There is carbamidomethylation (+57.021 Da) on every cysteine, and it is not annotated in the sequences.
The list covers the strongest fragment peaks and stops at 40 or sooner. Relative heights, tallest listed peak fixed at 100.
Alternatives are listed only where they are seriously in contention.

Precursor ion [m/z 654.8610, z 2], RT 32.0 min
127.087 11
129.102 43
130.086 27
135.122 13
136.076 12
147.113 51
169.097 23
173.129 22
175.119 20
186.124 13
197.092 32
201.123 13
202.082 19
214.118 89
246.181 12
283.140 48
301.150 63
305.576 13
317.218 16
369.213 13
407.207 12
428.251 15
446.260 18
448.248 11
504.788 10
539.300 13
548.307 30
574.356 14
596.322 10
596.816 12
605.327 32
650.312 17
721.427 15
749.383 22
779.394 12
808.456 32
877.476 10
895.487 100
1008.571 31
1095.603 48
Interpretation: VNSLSSFKEAVK [99%]
PTMs: none; Monoisotopic mass: 1307.7085 Da; Bond coverage: 11 of 11; Measured neutral mass: 1307.707 Da; Residues whose order the peaks leave open: none
Labelled peaks: y(1) 147.113; y(2) 246.181; y(3) 317.218; y(4) 446.260; y(5) 574.356; y(6) 721.427; y(7) 808.456; y(8) 895.487; y(8)++ 448.248; y(9) 1008.571; y(9)++ 504.788; y(10) 1095.603; y(10)++ 548.307; y(11)++ 605.327; b(2) 214.118; b(3) 301.150; y(1)-H2O 129.102; y(1)-NH3 130.086; y(4)-H2O 428.251; y(8)-H2O 877.476; y(10)-H2O++ 539.300; y(11)-H2O++ 596.322; y(11)-NH3++ 596.816; b(2)-NH3 197.092; b(3)-H2O 283.140; a(2) 186.124; int SL-CO 173.129; int SL 201.123; int NS 202.082

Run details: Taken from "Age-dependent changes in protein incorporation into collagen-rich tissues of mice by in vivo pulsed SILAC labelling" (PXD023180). Sample from Mus musculus. Conditions of this sample: treatment: pulsed SILAC heavy lysine diet. The digest was prepared with trypsin. Method used for fragmentation: HCD.